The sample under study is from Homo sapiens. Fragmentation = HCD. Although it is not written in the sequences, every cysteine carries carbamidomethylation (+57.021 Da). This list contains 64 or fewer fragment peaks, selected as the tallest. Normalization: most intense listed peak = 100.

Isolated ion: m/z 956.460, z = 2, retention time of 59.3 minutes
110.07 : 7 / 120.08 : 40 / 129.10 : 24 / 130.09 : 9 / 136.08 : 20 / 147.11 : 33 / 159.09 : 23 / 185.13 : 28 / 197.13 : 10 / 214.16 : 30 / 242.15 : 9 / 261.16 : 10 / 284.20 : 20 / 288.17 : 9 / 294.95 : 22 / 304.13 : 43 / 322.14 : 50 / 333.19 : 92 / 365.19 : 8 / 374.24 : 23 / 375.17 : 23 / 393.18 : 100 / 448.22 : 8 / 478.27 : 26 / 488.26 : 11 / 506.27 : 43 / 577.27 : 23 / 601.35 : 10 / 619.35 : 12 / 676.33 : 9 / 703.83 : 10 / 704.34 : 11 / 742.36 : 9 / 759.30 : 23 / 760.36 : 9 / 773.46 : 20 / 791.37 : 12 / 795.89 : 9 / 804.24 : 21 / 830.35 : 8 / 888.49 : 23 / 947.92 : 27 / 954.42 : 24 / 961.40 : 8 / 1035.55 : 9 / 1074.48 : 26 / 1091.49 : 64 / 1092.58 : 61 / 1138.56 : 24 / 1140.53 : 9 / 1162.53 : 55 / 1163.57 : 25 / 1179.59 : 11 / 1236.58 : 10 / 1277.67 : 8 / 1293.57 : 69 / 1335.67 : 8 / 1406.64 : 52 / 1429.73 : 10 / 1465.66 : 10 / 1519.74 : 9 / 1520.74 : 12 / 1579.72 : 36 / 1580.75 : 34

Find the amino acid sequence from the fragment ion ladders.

For precursor m/z 956.460 and charge 2+: neutral mass 1910.905 Da.

y ladder as read from the C-terminus, with water plus a proton (19.018) as the base:
y1 147.11: +128.09 = K
y2 333.19: +186.08 = W
y3 448.22: +115.03 = D
y4 577.27: +129.05 = E
y5 676.33: +99.06 = V
y6 791.37: +115.04 = D
y7 954.42: +163.05 = Y
y8 1091.49: +137.07 = H
y9 1162.53: +71.04 = A
y10 1293.57: +131.04 = M
y11 1406.64: +113.07 = L/I
y12 1519.74: +113.10 = L/I
Going from the last y ion to the whole peptide (MH+): 392.17 = a stretch that the mass alone does not identify

Stepping through the b ions from the N-terminus, beginning from a proton (1.007):
b 322.14: +321.13 = a stretch that the mass alone does not identify
b 393.18: +71.04 = A
b 506.27: +113.09 = L/I
b 619.35: +113.08 = L/I
b 1236.58: +617.23 = a stretch that the mass alone does not identify
b 1579.72: +343.14 = a stretch that the mass alone does not identify
Whole peptide (MH+, less water) minus the last b ion: 314.18 = a mass that would fit K + W

These steps get as far as {321.13}ALLMAHYDVEDWK, leaving the gaps open. Each L may be isoleucine.

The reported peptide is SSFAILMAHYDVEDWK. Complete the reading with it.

321.13 Da is SSF, whose residues add up to 321.132.
Whole peptide: calculated 1910.887 Da, measured 1910.905.

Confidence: confident, 99%
Peak annotations: 110.07 immonium H, 120.08 immonium F, 129.10 y1-H2O, 130.09 y1-NH3, 136.08 immonium Y, 147.11 y1, 159.09 immonium W, 185.13 internal AI, 304.13 b3-H2O, 322.14 b3, 333.19 y2, 365.19 a4, 375.17 b4-H2O, 393.18 b4, 448.22 y3, 478.27 a5, 488.26 b5-H2O, 506.27 b5, 577.27 y4, 619.35 b6, 676.33 y5, 703.83 y11++, 704.34 y11++ isotope, 760.36 y12++, 791.37 y6, 795.89 y13++, 954.42 y7, 1074.48 y8-NH3, 1091.49 y8, 1162.53 y9, 1236.58 b11, 1293.57 y10, 1335.67 b12, 1406.64 y11, 1519.74 y12, 1520.74 y12 isotope, 1579.72 b14